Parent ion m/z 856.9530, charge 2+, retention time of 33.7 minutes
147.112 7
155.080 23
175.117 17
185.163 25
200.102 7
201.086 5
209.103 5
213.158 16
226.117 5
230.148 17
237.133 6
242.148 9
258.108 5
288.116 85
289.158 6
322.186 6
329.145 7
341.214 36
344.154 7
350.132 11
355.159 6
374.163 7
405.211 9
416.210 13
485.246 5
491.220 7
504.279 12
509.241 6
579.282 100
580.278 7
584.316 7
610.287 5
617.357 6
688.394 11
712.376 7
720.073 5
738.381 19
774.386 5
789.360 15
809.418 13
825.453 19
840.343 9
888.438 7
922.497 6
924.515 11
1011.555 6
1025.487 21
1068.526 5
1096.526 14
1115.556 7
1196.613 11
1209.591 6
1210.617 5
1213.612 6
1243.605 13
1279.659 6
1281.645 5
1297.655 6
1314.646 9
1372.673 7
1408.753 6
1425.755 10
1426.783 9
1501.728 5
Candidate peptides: {"VIQYLAHVSGQTKPGD": "high, 99%"}
PTMs: none | Formula: C76H121N21O24 | Precursor error: +1.2 ppm | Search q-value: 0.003 | Measured neutral mass: 1711.891 Da | Specificity: one end was not made by the enzyme | Order not fixed by the main ion series: V1-I2, G10-Q11, P14-D16
Peak identities: 288.12 [y3], 341.21 [b3], 185.16 [a2], 155.08 [int PG], 1025.49 [y10], 825.45 [b7], 230.15 [int TK], 213.16 [b2], 789.36 [y8], 1096.53 [y11], 416.21 [y4], 504.28 [b4], 924.52 [b8], 1196.61 [b11], 688.39 [b6], 1425.76 [b13], 242.15 [int IQ], 405.21 [int IQY], 888.44 [y9], 1372.67 [y13], 374.16 [int SGQT], 1279.66 [b12-H2O], 617.36 [b5], 1011.56 [b9], 322.19 [int LAH], 237.13 [int HV], 1408.75 [b13-NH3], 1209.59 [y12], 485.25 [int YLAH], 209.10 [int AH]

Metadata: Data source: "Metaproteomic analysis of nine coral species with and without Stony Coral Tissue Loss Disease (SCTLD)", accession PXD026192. Recorded for this sample: organism: Dichocoenia stokesii; material: coral nubbin (tissue with skeleton). The proteins had been digested by trypsin. The experiment used Orbitrap Fusion Lumos as its mass spectrometer.